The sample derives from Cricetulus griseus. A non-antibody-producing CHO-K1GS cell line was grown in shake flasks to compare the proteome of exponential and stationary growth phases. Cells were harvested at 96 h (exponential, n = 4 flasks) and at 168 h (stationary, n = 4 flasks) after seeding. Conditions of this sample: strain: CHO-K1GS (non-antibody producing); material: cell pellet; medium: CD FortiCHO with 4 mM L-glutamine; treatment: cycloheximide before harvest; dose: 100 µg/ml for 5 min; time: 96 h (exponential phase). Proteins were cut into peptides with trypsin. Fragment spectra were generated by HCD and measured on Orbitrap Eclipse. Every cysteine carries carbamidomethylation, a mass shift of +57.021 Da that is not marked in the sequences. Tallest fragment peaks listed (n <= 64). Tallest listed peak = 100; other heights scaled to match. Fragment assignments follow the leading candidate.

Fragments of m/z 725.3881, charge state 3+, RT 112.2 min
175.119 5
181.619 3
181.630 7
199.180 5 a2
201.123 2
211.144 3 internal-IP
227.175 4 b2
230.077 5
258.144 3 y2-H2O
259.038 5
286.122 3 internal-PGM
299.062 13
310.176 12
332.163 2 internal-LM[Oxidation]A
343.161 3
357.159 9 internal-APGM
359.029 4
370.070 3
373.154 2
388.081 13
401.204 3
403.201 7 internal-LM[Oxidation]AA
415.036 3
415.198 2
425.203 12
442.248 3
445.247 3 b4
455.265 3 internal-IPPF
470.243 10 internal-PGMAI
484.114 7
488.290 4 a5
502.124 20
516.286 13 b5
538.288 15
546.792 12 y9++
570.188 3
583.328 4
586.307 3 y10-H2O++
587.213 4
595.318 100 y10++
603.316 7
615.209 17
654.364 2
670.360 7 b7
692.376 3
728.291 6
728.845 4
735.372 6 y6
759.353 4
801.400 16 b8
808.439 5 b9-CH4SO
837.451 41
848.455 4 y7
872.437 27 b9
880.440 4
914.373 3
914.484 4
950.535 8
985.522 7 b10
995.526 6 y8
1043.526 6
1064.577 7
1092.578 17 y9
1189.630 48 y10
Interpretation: ILM[Oxidation]AAPGMAIPPFIMNTLEK
Probability correct: 99%
Chemical formula: C99H164N22O26S3; Bonds covered: 11 of 19; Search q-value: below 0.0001